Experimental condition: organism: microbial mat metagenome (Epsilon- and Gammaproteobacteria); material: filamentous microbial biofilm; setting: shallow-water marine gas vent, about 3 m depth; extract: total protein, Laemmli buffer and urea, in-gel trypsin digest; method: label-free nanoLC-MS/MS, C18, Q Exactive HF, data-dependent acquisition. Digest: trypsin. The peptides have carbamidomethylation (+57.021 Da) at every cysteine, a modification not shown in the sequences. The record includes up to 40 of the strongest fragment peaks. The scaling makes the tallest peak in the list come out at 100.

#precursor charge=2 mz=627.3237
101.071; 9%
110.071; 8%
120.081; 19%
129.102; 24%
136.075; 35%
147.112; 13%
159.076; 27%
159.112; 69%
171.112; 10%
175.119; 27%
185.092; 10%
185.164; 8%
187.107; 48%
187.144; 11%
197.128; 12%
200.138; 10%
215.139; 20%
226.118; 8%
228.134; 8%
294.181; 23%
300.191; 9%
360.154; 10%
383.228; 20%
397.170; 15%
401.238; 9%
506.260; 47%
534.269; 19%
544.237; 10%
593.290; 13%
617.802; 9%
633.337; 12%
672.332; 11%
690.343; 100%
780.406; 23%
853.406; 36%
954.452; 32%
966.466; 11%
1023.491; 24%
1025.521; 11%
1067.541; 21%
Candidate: SVITYPSPDFK
Estimated confidence: very high
Modifications: none; Elemental formula: C59H88N12O18; Theoretical neutral mass: 1252.6340 Da; Cleavages seen: 8 of 10; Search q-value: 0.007; Observed mass: 1252.633 Da
Peaks accounted for: y1 +K = 147.112 | y2 +F = 294.181 | y4 +PD = 506.260 | y5 +S = 593.290 | y6 +P = 690.343 | y7 +Y = 853.406 | y8 +T = 954.452 | y9 +I = 1067.541 | y9++ = 534.269 | b2 +SV = 187.107 | b3 +I = 300.191 | b4 +T = 401.238 | y1-H2O = 129.102 | y6-H2O = 672.332 | b4-H2O = 383.228 | a2 = 159.112 | internal PS = 185.092 | internal IT-CO = 187.144 | internal IT-H2O = 197.128 | internal IT = 215.139 | internal PDF = 360.154 | internal PSPD = 397.170 | internal PSPDF = 544.237 | immonium F = 120.081 | immonium Y = 136.075